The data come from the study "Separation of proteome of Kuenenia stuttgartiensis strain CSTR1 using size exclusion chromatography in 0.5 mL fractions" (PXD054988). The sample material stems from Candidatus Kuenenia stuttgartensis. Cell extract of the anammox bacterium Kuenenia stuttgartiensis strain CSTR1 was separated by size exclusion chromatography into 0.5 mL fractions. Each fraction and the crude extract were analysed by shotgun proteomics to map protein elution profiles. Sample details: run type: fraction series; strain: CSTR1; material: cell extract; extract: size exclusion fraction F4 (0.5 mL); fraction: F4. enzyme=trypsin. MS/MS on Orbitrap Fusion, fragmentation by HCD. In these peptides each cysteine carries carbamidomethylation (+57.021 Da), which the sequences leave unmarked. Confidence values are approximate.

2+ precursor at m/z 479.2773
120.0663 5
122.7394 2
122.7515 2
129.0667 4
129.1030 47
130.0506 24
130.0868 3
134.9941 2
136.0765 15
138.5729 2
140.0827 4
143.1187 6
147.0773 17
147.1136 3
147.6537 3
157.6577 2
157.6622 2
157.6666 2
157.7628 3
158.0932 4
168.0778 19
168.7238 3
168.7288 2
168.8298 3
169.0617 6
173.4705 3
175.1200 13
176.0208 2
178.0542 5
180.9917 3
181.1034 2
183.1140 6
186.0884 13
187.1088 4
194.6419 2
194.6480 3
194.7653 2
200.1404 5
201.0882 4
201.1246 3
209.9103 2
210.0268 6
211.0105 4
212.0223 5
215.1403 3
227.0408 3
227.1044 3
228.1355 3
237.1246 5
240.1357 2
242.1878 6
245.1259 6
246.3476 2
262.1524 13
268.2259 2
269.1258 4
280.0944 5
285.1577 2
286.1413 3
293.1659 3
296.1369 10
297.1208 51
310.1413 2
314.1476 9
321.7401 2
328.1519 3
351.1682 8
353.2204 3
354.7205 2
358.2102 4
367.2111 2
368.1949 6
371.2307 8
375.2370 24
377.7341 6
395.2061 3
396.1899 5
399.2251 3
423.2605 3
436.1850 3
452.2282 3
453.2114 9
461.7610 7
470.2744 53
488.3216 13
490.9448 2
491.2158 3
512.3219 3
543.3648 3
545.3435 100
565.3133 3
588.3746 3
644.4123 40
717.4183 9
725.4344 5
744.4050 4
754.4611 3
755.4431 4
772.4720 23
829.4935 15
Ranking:
1) QGQVGIISR (prob. 99%)
Calculated monoisotopic mass: 956.5403 Da
Precursor error: -0.3 ppm
Explained intensity: 60%
Bonds covered: 8 of 8
From protein: Chromosome partition protein Smc (smc, Q1PZG8)
Order not shown by the fragments: none
Interpreted peaks: a2 158.09, b2-H2O 168.08, b2-NH3 169.06, y1 175.12, int IS-H2O 183.11, b2 186.09, int QV-CO 200.14, int IS 201.12, int QV 228.14, y2-NH3 245.13, y2 262.15, int GQV 285.16, b3-H2O 296.14, b3-NH3 297.12, b3 314.15, y3-NH3 358.21, int GIIS 371.23, y3 375.24, y7-H2O^2+ 377.73, b4-H2O 395.21, b4-NH3 396.19, b5-H2O 452.23, b5-NH3 453.21, precursor-H2O^2+ 470.27, y4 488.32, y5 545.34, b6-H2O 565.31, y6 644.41, y7-H2O 754.46, y7-NH3 755.44, y7 772.47, y8 829.49